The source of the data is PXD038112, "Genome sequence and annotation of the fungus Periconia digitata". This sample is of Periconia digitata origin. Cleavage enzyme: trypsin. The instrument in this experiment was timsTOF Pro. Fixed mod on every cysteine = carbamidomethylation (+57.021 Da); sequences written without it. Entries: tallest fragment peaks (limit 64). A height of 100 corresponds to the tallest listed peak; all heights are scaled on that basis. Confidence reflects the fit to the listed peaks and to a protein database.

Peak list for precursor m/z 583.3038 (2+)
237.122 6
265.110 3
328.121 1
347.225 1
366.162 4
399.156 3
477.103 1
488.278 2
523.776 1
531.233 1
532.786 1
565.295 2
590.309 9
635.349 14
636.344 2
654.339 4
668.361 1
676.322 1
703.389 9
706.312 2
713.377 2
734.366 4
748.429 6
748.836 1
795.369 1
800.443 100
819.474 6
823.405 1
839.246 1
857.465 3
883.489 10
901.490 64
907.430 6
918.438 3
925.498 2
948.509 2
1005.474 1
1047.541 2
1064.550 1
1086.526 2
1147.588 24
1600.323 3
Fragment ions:
a2	237.122
y3	347.225
b3	366.162
y9-H2O²⁺	523.776
y5	590.309
internal PLQDLS	654.339
y6	703.389
y7	800.443
y8	901.490
y9	1064.550
Top candidate: TYTPLQDLSK
Confidence: very strong
PTMs: none
Chemical formula: C52H84N12O18
Intensity explained: 64%
Source protein: 2-oxoglutarate dehydrogenase, mitochondrial (PDIGIT_LOCUS3698, A0A9W4U744)
Measured neutral mass: 1164.593 Da
Residues the ladder does not order: Q6-D7, L8-K10
Probable second peptide in the scan: ESEAIFGGINK (2+, m/z 582.79): y5 488.278, y6 635.349, y7 748.429, y9 948.509